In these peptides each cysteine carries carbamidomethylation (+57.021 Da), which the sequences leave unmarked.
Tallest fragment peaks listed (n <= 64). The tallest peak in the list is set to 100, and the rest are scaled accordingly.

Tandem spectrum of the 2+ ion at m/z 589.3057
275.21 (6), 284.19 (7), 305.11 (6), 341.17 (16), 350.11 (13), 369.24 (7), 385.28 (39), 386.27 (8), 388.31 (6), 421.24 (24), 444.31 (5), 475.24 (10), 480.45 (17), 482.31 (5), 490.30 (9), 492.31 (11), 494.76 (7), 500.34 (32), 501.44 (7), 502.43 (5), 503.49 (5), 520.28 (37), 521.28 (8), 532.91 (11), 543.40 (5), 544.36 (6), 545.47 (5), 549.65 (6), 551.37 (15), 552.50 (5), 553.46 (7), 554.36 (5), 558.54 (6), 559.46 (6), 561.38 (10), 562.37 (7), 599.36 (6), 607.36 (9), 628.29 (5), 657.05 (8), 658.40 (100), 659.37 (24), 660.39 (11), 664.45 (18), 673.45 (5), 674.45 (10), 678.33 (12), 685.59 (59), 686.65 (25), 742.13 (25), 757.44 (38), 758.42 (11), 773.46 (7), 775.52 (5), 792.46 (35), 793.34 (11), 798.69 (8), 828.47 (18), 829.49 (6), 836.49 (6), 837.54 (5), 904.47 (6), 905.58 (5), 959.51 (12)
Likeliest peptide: AFMAVSADPLR [firm, 99%]
Modifications: none | Molecular formula: C52H84N14O15S | Precursor error: +0.6 ppm | Explained intensity: 49% | Bonds covered: 7 of 10 | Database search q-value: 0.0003 | Protein match: NF-kappa-B-activating protein C-terminal domain-containing protein (TCDM_04963, V5BFD1) | Precursor neutral mass: 1176.597 Da
Annotated peaks: {"b3+": 350.11, "y3+": 385.28, "y3+ isotope": 386.27, "b4+": 421.24, "y9++": 480.45, "y4-H2O+": 482.31, "a5+": 492.31, "y4+": 500.34, "y4+ isotope": 501.44, "b5+": 520.28, "b5+ isotope": 521.28, "b6+": 607.36, "y6+": 658.40, "y6+ isotope": 659.37, "b7+": 678.33, "y7+": 757.44, "y7+ isotope": 758.42, "y8+": 828.47, "y8+ isotope": 829.49, "y9+": 959.51}

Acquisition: Sample organism: Trypanosoma cruzi Dm28c. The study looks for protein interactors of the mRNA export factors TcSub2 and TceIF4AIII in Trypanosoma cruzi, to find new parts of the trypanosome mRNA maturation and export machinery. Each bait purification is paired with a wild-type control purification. Sample conditions: strain: Dm28c; treatment: pull-down bait TcSub2. Digestion: trypsin. Instrument of acquisition: LTQ Orbitrap XL ETD. Fragment m/z values are accurate only to about 0.5.